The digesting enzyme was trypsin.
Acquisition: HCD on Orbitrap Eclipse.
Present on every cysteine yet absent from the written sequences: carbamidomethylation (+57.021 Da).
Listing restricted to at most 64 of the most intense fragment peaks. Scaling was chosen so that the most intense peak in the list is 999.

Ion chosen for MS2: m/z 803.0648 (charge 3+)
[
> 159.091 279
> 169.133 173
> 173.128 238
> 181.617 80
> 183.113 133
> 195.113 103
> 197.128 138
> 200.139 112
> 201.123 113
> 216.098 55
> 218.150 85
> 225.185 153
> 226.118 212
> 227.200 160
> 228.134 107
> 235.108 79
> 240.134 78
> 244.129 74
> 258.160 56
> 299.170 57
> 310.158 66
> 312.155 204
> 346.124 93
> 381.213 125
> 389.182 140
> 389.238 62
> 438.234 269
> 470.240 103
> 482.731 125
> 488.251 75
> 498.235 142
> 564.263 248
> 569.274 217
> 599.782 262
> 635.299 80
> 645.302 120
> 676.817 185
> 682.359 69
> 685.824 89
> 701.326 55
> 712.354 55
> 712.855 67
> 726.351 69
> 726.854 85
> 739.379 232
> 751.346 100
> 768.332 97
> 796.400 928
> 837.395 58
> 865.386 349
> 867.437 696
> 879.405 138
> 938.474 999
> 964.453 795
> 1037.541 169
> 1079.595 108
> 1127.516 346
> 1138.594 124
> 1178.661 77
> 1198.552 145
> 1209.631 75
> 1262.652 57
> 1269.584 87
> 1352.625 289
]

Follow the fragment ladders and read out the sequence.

From precursor m/z 803.0648 and charge 3+, the neutral mass comes to 2406.173 Da.

Take water plus a proton (19.018) as the start and read the y series from the C-terminus:
y2 218.150: +199.132 = a mass that would fit A + K
y3 381.213: +163.063 = Y
y4 438.234: +57.021 = G
y5 569.274: +131.040 = M
y6 682.359: +113.085 = L/I
y7 739.379: +57.020 = G
y8 796.400: +57.021 = G
y9 867.437: +71.037 = A
y10 938.474: +71.037 = A
y11 1037.541: +99.067 = V
y12 1138.594: +101.053 = T
y13 1209.631: +71.037 = A
The last y ion falls 1197.55 short of MH+, which corresponds to residues not identified by this step

Stepping through the b ions from the N-terminus, beginning from a proton (1.007):
b2 197.128: +196.121 = a mass that would fit P + V
b3 312.155: +115.027 = D
b4 498.235: +186.080 = W
b5 645.302: +147.067 = F
b7 865.386: +220.084 = a mass that would fit G + Y
b8 964.453: +99.067 = V
b9 1127.516: +163.063 = Y
b10 1198.552: +71.036 = A
b11 1269.584: +71.032 = A

Reading, N- to C-terminus: {196.121}DWF{220.084}VYAATVAAGGLMGY{199.132} (unresolved stretches are given as masses). Any L could be I.

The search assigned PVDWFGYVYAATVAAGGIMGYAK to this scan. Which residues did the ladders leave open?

- PV: calculated 196.121, observed 196.121
- GY: calculated 220.085, observed 220.084
- AK: calculated 199.132, observed 199.132
Whole peptide: calculated 2406.172 Da, measured 2406.173.

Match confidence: confident
Identified fragments: 159.091 [immonium W], 169.133 [a2], 197.128 [b2], 200.139 [y2-H2O], 201.123 [y2-NH3], 218.150 [y2], 226.118 [int AAT-H2O], 228.134 [int GGI], 235.108 [int YA], 244.129 [int AAT], 299.170 [int VAAG], 312.155 [b3], 381.213 [y3], 438.234 [y4], 470.240 [a4], 498.235 [b4], 569.274 [y5], 645.302 [b5], 682.359 [y6], 739.379 [y7], 796.400 [y8], 837.395 [a7], 865.386 [b7], 867.437 [y9], 938.474 [y10], 964.453 [b8], 1037.541 [y11], 1127.516 [b9], 1138.594 [y12], 1198.552 [b10], 1209.631 [y13], 1262.652 [y14-H2O], 1269.584 [b11], 1352.625 [b12-H2O]